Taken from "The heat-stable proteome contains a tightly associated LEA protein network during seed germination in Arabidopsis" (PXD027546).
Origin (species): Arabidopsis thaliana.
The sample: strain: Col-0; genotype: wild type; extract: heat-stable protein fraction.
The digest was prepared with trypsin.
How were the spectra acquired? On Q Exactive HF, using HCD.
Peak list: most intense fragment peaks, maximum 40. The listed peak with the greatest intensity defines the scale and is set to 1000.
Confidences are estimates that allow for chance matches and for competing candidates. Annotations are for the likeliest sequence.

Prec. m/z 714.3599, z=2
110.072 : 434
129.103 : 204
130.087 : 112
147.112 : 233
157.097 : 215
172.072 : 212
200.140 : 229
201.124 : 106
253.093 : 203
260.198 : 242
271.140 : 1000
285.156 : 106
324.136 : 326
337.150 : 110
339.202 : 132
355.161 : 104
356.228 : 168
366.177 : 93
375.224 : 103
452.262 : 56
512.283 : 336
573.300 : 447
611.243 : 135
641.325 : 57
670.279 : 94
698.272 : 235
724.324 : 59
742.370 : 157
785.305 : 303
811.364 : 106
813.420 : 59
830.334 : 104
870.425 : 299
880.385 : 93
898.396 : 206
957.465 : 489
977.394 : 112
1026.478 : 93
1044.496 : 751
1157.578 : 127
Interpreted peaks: 147.11 is y1 +K, 260.20 is y2 +I, 375.22 is y3 +D, 512.28 is y4 +H, 641.33 is y5 +E, 742.37 is y6 +T, 870.43 is y8 +GA, 957.47 is y9 +S, 1044.50 is y10 +S, 1157.58 is y11 +L, 157.10 is b2 +VG, 271.14 is b3 +N, 130.09 is y1-NH3, 1026.48 is y10-H2O, 129.10 is a2, 172.07 is internal GN, 201.12 is internal LS, 253.09 is internal HD, 285.16 is internal GNL, 366.18 is internal HDI, 110.07 is imm. H
Potential peptides:
* VGNLSSGATEHDIK (99%)
Modifications: none
Mass error: +0.0 ppm
Explained intensity: 64%
Bonds covered: 11 of 13
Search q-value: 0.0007
Neutral mass: 1426.705 Da
Order taken from the database: V1-G2, G7-A8